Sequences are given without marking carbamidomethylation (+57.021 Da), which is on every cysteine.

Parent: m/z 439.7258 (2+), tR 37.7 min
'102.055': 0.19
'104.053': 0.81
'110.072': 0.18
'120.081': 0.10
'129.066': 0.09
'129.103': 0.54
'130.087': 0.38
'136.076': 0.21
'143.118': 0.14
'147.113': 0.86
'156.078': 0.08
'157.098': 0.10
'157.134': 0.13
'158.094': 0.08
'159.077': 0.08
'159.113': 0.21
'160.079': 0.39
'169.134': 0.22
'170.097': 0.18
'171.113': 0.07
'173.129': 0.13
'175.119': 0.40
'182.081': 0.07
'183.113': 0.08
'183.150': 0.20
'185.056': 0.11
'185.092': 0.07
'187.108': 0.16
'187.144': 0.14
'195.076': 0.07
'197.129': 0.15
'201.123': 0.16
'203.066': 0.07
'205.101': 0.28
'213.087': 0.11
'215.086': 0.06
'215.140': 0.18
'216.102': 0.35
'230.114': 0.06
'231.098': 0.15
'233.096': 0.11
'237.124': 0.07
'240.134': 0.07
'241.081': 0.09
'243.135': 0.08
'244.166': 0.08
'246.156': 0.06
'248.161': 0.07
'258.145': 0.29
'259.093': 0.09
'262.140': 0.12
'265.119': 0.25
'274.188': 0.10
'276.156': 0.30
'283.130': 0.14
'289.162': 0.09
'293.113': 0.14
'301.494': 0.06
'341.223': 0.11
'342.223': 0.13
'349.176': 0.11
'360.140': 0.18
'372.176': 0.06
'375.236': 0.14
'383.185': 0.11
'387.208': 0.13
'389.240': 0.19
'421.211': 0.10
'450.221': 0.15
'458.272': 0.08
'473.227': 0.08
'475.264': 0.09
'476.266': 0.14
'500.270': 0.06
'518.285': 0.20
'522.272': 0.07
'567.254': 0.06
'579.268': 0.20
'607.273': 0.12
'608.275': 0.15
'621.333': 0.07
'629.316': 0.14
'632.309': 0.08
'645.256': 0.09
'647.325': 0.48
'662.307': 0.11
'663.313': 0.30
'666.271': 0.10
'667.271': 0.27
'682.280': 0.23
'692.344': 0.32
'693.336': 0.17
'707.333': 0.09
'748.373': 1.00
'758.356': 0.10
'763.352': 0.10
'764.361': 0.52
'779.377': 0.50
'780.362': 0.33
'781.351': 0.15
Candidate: VSLETSDK (high, 99%)
Elemental formula: C36H63N9O16
Mass error: -2.5 ppm
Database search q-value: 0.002
Taxon: Gallus gallus
Cleavage: one end was not made by the enzyme
Assigned peaks:
* 102.06 = imm(E)
* 129.10 = y1-H2O
* 130.09 = y1-NH3
* 147.11 = y1
* 159.11 = a2
* 187.11 = b2
* 262.14 = y2
* 349.18 = y3
* 450.22 = y4
* 579.27 = y5
* 692.34 = y6
* 779.38 = y7

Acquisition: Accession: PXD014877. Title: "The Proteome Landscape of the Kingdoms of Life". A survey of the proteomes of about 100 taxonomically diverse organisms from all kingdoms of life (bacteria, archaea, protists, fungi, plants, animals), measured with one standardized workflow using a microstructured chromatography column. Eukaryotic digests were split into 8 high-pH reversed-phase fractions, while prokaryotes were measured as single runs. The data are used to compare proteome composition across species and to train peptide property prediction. The sample: organism: Gallus gallus; fraction: high-pH fraction 7. The enzyme used for digestion was trypsin. The measurements used Q Exactive as the mass spectrometer and HCD for fragmentation.